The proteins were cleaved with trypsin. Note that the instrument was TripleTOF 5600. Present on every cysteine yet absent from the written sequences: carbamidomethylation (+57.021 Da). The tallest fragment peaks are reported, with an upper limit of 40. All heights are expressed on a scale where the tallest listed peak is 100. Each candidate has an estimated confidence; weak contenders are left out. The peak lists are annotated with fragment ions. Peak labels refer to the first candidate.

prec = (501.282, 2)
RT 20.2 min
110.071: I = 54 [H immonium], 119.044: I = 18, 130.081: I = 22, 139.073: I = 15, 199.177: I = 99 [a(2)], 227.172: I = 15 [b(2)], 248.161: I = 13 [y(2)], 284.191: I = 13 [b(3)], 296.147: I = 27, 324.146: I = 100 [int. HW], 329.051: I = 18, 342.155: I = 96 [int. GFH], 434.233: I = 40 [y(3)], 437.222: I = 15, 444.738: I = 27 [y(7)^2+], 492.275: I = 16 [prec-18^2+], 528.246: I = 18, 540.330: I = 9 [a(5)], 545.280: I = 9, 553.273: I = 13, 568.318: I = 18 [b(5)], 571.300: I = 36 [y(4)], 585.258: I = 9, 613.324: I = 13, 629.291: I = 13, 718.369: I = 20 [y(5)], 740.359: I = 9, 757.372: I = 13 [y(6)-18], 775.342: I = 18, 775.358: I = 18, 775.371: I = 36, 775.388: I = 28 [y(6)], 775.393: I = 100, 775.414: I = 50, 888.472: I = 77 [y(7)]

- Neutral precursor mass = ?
  Applying (m/z − 1.00728) × 2 yields 1000.549 Da.

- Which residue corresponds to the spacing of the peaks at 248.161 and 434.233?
  Observed 186.072, residue mass 186.079, matched to tryptophan (W).

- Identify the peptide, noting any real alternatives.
  LLGFHWTK, near certain

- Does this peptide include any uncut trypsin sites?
  None were missed.

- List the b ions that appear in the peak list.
  b2, b3 and b5.